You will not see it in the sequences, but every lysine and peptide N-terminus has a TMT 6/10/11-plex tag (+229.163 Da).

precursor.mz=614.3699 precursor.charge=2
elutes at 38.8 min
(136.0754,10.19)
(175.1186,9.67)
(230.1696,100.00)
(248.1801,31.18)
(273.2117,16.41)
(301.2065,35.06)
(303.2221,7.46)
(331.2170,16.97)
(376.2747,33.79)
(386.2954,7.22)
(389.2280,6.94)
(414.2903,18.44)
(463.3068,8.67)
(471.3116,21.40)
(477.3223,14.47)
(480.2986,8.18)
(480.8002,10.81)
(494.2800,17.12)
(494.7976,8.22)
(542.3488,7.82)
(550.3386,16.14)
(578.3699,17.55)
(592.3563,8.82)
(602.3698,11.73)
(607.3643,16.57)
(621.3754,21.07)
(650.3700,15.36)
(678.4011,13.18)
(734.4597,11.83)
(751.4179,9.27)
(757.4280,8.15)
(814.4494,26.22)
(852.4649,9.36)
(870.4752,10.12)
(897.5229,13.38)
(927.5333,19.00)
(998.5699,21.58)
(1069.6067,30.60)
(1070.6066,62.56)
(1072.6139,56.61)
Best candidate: TYLASSK
Probability correct: 0.99
Competing matches: none
Precursor mass error: -1.9 ppm | Intensity explained: 37% | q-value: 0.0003 | Protein match: Nuclear pore complex protein Nup107 (Nup107, Q9V466) | Protein's organism: Drosophila melanogaster | Order not fixed by the main ion series: none
Peak identities:
y1 376.2747
y2 463.3068
y3 550.3386
y4 621.3754
y5 734.4597
y6 897.5229
b1 331.2170
b2 494.2800
b3 607.3643
b4 678.4011
b6 852.4649
a1 303.2221
imm(Y) 136.0754
intact tag 230.1696

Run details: Organism(s): Drosophila melanogaster. Sample conditions: run type: fraction series; strain: w1118; material: thorax (skeletal muscle), male; mixed conditions: age 1 week and 8 weeks; fraction: 4. The digestion used trypsin. For these measurements the instrument was Orbitrap Fusion and fragmentation was done by HCD.